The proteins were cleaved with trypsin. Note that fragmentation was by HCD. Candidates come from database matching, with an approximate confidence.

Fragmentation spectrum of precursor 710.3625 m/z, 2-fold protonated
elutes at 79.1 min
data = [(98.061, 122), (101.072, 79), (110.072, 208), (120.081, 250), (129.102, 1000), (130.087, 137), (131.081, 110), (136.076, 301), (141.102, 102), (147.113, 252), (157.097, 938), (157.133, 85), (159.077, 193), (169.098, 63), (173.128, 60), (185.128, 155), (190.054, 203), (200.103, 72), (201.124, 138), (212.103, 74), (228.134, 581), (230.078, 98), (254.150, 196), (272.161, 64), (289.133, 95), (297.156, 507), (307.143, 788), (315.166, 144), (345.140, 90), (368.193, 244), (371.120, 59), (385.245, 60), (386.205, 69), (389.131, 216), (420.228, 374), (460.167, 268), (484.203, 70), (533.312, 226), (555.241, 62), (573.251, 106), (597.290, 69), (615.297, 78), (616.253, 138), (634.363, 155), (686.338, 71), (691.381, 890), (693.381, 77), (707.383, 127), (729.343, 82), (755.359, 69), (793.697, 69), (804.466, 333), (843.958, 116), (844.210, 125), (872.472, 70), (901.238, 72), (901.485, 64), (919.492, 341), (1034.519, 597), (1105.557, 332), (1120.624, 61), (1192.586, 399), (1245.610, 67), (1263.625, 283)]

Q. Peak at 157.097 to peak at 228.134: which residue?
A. The two peaks differ by 71.037; this matches alanine (A), residue mass 71.037.

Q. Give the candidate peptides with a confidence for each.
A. (carb)-LASADDIGTLIC(cam)K (99%)

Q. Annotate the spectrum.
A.
a1: 129.102
y1-NH3: 130.087
internal AS-CO: 131.081
y1: 147.113
b1: 157.097
internal AS: 159.077
b2: 228.134
internal IGT-H2O: 254.150
internal IGT: 272.161
y2-H2O: 289.133
b3-H2O: 297.156
y2: 307.143
b3: 315.166
internal ASAD: 345.140
b4-H2O: 368.193
internal IGTL: 385.245
b4: 386.205
internal SADD: 389.131
y3: 420.228
y4: 533.312
b6: 616.253
y5: 634.363
y6: 691.381
b7: 729.343
y7: 804.466
y8-H2O: 901.485
y8: 919.492
y9: 1034.519
y10: 1105.557
y11: 1192.586
y12-H2O: 1245.610
y12: 1263.625

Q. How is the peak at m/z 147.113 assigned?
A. m/z: 147.113 | Ion: y1 | Description: the last residue (K), charge 1+

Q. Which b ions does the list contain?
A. b1, b2, b3, b4, b6 and b7.

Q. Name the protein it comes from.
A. Nucleosome-remodeling factor subunit BPTF (BPTF, Q12830), residues 1346 to 1358.

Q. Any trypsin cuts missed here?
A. None.